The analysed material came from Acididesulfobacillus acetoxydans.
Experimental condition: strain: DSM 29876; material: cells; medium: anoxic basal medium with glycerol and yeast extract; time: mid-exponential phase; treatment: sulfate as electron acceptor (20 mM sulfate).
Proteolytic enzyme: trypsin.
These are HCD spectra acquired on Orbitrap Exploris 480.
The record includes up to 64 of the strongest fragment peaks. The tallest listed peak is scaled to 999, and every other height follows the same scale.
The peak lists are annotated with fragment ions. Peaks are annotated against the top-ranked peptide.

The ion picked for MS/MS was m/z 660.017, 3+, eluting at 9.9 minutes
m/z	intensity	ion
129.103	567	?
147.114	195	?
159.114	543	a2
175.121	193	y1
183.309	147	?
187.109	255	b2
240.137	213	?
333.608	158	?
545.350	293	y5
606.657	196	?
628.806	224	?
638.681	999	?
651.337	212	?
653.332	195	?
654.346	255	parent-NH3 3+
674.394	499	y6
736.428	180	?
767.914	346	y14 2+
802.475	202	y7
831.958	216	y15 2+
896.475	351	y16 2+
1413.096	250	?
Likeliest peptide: SVEKGKM[Oxidation]EAAEKEAVLSR (high)
Chemical formula: C82H144N24O30S | Explained intensity: 47% | Bond coverage: 7 of 17 | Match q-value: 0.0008 | From protein: 3-hydroxybutyryl-CoA dehydrogenase (DEACI_1117, A0A8S0WMD1) | Protein positions: 51-68 | Organism: Acididesulfobacillus acetoxydans | Precursor neutral mass: 1977.029 Da